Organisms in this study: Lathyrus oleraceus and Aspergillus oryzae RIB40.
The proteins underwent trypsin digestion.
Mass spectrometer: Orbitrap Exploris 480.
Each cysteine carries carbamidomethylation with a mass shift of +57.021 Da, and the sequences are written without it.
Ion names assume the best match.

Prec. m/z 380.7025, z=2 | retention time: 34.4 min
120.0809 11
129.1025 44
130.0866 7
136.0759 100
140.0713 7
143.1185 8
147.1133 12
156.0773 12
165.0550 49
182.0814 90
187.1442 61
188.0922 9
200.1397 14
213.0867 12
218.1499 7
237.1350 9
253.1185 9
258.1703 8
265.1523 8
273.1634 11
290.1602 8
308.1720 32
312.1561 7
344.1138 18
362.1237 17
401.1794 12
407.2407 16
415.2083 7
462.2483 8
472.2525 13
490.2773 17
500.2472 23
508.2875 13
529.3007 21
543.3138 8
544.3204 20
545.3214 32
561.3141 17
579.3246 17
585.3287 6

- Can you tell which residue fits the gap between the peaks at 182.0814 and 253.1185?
  The residue matching the gap of 71.0371 is alanine (A), residue mass 71.0371.

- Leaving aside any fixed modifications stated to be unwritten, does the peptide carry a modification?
  No, none to report.

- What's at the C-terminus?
  Tyrosine, Y.

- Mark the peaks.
  - y(1) +Y, 182.0814
- y(2) +A, 253.1185
- b(3) +GIH, 308.1720
- b(4) +V, 407.2407
- b(5) +T, 508.2875
- b(6) +A, 579.3246
- b(3)-H2O, 290.1602
- b(5)-H2O, 490.2773
- b(6)-H2O, 561.3141
- a(2), 143.1185
- internal-HV, 237.1350
- immonium Y, 136.0759

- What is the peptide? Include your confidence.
  GIHVTAY, probable, 95%